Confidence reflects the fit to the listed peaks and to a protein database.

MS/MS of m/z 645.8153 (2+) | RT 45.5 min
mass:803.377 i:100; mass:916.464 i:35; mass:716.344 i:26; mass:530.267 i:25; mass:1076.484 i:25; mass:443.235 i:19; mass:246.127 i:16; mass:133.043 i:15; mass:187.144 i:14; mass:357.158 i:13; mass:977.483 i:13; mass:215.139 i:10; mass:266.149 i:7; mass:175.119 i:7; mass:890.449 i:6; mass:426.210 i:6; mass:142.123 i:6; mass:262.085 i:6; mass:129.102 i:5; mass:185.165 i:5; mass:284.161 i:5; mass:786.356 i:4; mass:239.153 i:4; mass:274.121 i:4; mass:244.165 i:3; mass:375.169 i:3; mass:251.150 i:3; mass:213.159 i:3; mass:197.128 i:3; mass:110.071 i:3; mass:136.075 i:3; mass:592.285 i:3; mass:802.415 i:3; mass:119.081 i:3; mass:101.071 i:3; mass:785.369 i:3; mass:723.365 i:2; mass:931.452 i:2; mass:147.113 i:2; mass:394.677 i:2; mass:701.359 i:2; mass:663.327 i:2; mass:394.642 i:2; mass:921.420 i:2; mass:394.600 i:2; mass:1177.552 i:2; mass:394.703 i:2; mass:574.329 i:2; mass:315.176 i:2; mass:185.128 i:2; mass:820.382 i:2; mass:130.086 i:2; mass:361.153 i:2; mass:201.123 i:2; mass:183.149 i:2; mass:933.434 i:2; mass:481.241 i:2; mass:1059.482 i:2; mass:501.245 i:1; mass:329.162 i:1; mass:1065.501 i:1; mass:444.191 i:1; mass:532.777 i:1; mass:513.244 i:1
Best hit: ITC(cam)ISWSPNGR
Estimated probability: 99%
Formula: C55H87N17O17S
Theoretical neutral mass: 1289.6187 Da
Error: -2.0 ppm
Share of listed intensity explained: 74%
Backbone bonds with an ion: 9 of 10
Protein match: WD-repeat protein, putative (A0A3Q0KHR2)
Location: 551-561
Species: Schistosoma mansoni
Annotated peaks: C(cam) immonium 133.043 | y1 175.119 | a2 187.144 | b2-H2O 197.128 | int IS 201.123 | b2 215.139 | int C(cam)I-CO 246.127 | int TC(cam) 262.085 | int C(cam)I 274.121 | b3-H2O 357.158 | int C(cam)IS 361.153 | b3 375.169 | y4-NH3 426.210 | y4 443.235 | y5-NH3 513.244 | y5 530.267 | y6 716.344 | y7-H2O 785.369 | y7-NH3 786.356 | y7 803.377 | y8 916.464 | b9 1059.482 | y9 1076.484 | y10 1177.552

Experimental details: The sample was taken from Schistosoma mansoni. The sample: material: esophageal fragment of adult worm; time: adult, 45 days after mouse infection. Enzyme: trypsin. Instrument: Q Exactive HF.